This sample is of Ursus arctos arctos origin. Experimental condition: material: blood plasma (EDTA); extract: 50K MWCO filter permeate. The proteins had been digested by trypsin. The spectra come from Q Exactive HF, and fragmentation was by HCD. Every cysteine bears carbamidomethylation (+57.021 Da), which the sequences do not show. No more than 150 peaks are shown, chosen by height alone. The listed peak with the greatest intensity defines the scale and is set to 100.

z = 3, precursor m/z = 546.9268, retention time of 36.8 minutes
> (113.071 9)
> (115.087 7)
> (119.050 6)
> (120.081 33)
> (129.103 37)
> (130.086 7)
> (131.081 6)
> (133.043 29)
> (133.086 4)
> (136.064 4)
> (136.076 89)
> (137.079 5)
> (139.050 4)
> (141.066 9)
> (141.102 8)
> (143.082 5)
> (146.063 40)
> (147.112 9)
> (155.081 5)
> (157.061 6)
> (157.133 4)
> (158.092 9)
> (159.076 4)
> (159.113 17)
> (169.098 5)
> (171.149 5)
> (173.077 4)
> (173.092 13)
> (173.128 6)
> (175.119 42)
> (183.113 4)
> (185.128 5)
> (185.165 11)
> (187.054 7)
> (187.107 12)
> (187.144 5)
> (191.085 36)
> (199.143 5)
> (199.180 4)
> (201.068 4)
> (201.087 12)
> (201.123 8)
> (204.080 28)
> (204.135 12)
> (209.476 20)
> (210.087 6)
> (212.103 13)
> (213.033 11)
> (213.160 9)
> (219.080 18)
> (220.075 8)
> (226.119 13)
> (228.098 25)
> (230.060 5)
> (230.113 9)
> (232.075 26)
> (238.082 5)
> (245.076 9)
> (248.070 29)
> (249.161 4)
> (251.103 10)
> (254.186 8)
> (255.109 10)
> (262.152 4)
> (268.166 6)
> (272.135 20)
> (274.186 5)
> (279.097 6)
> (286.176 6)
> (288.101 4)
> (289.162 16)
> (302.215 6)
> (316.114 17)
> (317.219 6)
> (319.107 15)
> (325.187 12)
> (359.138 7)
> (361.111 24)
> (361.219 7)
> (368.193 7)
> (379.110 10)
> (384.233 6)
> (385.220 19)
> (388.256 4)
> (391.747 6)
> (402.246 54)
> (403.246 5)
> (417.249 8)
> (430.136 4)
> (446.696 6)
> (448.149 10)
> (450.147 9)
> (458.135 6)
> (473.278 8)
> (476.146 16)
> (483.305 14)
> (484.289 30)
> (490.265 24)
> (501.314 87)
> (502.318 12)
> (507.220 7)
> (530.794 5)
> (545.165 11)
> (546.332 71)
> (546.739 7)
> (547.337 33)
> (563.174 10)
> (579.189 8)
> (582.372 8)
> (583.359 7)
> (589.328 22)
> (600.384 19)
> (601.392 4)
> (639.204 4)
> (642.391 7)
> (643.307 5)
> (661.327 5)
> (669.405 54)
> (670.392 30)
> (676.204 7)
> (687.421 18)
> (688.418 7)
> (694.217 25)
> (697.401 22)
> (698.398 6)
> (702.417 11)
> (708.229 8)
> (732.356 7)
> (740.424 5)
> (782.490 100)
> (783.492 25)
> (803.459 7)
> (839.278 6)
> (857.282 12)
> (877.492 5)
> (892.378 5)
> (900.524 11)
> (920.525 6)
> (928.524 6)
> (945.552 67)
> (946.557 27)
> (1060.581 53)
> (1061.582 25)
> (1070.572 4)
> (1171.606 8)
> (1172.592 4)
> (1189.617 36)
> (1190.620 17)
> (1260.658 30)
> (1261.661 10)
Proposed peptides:
1. MSCAEDYLS[Dehydrated]VVLNR, strong, 90%
Modified residues: dehydration on S9; Molecular formula: C69H111N19O23S2; Theoretical neutral mass: 1637.7542 Da; Precursor error: +2.7 ppm; Bond coverage: 12 of 13; Precursor neutral mass: 1637.759 Da; Residues the ladder does not order: M1-S2
Peak annotations: 175.119: y1, 289.162: y2, 402.246: y3, 501.314: y4, 600.384: y5, 669.405: y6, 782.490: y7, 391.747: y7 2+, 945.552: y8, 473.278: y8 2+, 1060.581: y9, 530.794: y9 2+, 1189.617: y10, 1260.658: y11, 219.080: b2, 379.110: b3, 450.147: b4, 579.189: b5, 694.217: b6, 857.282: b7, 158.092: y1-NH3, 272.135: y2-NH3, 384.233: y3-H2O, 385.220: y3-NH3, 483.305: y4-H2O, 484.289: y4-NH3, 583.359: y5-NH3, 928.524: y8-NH3, 1171.606: y10-H2O, 1172.592: y10-NH3, 201.068: b2-H2O, 676.204: b6-H2O, 839.278: b7-H2O, 191.085: a2, 141.102: internal S[Dehydrated]V-CO, 169.098: internal S[Dehydrated]V, 171.149: internal VV-CO, 173.092: internal AE-CO, 183.113: internal LS[Dehydrated], 185.165: internal VL-CO, 199.143: internal VV, 201.087: internal AE, 204.080: internal CA-CO, 213.160: internal VL, 220.075: internal SC-CO, 230.060: internal SC-H2O, 232.075: internal CA, 245.076: internal ED, 248.070: internal SC, 251.103: internal DY-CO, 268.166: internal S[Dehydrated]VV, 279.097: internal DY, 316.114: internal AED, 319.107: internal SCA, 448.149: internal SCAE, 476.146: internal CAED, 133.043: C(cam) immonium, 136.076: Y immonium, 137.079: Y immonium isotope, 403.246: y3 isotope, 502.318: y4 isotope, 601.392: y5 isotope, 783.492: y7 isotope, 946.557: y8 isotope, 1061.582: y9 isotope, 1190.620: y10 isotope, 1261.661: y11 isotope